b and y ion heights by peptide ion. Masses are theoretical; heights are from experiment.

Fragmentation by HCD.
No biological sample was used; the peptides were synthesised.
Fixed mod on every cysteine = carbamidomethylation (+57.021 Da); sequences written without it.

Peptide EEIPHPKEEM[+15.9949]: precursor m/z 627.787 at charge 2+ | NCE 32
166.053 11 y1
259.092 80 b2
295.096 3 y2
372.177 5 b3
393.676 14 y6(2+)
424.138 2 y3
442.203 35 y7(2+)
469.229 1 b4
498.745 6 y8(2+)
552.233 6 y4
606.288 5 b5
649.286 100 y5
786.345 10 y6
831.436 2 b7
883.398 55 y7
996.482 3 y8
1089.521 3 b9

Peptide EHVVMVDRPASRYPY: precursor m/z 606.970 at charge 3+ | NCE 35
182.081 2 y1
233.126 1 b4(2+)
267.109 58 b2
279.134 23 y2
366.177 19 b3
427.214 2 y7(2+)
442.197 4 y3
465.246 2 b4
505.264 36 y8(2+)
562.778 3 y9(2+)
612.312 10 y10(2+)
677.832 39 y11(2+)
685.330 2 y5
727.366 96 y12(2+)
756.367 2 y6
776.901 100 y13(2+)
845.430 2 y14(2+)
853.420 19 y7

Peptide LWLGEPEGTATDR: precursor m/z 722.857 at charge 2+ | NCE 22
175.119 3 y1
300.171 96 b2
391.194 1 y3
413.255 27 b3
423.701 6 y8(2+)
462.231 3 y4
470.276 7 b4
573.275 29 y11(2+)
599.319 44 b5
620.300 6 y6
666.315 13 y12(2+)
749.342 1 y7
825.414 1 b7
846.395 100 y8
975.438 7 y9
1032.459 44 y10
1145.543 40 y11